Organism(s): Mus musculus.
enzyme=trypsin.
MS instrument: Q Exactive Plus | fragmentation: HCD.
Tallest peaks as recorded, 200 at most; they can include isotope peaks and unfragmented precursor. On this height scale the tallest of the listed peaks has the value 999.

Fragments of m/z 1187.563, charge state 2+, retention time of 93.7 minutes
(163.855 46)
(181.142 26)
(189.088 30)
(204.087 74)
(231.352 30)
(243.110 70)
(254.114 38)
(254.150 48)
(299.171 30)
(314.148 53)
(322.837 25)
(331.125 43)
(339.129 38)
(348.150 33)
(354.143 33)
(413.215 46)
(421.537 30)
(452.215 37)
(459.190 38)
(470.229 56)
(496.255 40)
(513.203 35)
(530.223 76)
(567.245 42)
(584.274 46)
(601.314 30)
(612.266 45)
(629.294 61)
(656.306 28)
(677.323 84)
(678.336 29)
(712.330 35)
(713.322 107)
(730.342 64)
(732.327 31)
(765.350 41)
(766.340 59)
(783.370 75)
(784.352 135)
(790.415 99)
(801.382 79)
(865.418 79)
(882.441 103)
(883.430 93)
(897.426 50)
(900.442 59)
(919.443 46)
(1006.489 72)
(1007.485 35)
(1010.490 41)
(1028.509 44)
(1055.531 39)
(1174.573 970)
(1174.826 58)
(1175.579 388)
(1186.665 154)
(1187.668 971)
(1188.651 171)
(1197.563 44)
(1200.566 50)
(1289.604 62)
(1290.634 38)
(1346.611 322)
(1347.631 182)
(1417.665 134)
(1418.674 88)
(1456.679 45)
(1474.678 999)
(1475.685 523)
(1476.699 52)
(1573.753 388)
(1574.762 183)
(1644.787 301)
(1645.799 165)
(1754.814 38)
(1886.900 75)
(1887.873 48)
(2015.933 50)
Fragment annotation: 677.323 y(6); 790.415 y(7) +L; 919.443 y(8) +E; 1006.489 y(9) +S; 1174.573 y(11) +PA; 1289.604 y(12) +D; 1346.611 y(13) +G; 1417.665 y(14) +A; 1474.678 y(15) +G; 1573.753 y(16) +V; 1644.787 y(17) +A; 1886.900 y(19) +NQ; 2015.933 y(20) +E; 730.342 b(7); 801.382 b(8) +A; 900.442 b(9) +V; 1028.509 b(11) +GA; 1200.566 b(13) +GD; 189.088 y(2)-H2O; 1456.679 y(15)-H2O; 1754.814 y(18)-H2O; 254.150 b(3)-H2O; 470.229 b(5)-H2O; 584.274 b(6)-H2O; 712.330 b(7)-H2O; 713.322 b(7)-NH3; 783.370 b(8)-H2O; 784.352 b(8)-NH3; 882.441 b(9)-H2O; 883.430 b(9)-NH3; 1010.490 b(11)-H2O; 243.110 int NQ; 299.171 int QAV; 314.148 int NQA; 331.125 int SEN; 413.215 int NQAV; 1007.485 y(9) isotope; 1175.579 y(11) isotope; 1418.674 y(14) isotope; 1475.685 y(15) isotope; 1476.699 y(15) 2nd isotope; 1574.762 y(16) isotope; 1645.799 y(17) isotope
Top hit: GTISENQAVGAGDPASELRDQAST - 0.99
Modified residues: none | Calculated mass: 2373.1044 Da | Bond coverage: 13 of 23 | From protein: dCTP pyrophosphatase 1 (Dctpp1, Q9QY93) | Species: Mus musculus | Stretches of unproven order: G1-S4, N6-Q7, P14-A15, R19-T24